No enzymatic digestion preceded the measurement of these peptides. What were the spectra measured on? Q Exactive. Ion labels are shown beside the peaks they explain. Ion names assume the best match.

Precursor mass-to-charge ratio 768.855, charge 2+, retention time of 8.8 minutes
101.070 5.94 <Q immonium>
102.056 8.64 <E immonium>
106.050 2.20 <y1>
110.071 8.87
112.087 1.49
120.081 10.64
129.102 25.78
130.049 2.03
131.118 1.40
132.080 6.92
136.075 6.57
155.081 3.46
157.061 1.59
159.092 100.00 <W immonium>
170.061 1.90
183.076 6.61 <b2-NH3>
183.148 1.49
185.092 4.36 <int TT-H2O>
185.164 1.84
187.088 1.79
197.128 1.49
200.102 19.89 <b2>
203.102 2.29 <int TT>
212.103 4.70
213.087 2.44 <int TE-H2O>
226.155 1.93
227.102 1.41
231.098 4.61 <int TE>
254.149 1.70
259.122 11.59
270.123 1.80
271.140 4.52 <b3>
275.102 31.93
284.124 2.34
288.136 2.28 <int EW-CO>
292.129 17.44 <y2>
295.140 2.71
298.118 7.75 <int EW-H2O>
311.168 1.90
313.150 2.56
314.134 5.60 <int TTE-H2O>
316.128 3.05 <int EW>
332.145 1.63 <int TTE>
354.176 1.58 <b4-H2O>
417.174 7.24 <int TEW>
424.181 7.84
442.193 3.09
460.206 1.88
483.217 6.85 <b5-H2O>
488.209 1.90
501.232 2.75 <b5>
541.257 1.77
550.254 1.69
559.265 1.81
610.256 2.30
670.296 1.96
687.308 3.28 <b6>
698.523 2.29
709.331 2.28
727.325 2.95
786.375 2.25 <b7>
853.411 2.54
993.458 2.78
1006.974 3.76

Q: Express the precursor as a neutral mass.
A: A neutral mass of 1535.695 Da follows from (m/z − 1.00728) × 2.

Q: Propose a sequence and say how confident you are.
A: AQATEWVGATTEWS [confident, 99%]

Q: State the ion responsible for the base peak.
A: That peak, m/z 159.092, is W immonium: the immonium ion of tryptophan.

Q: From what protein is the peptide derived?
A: Small ribosomal subunit protein uS2 (Rpsa, P14206), residues 282 to 295.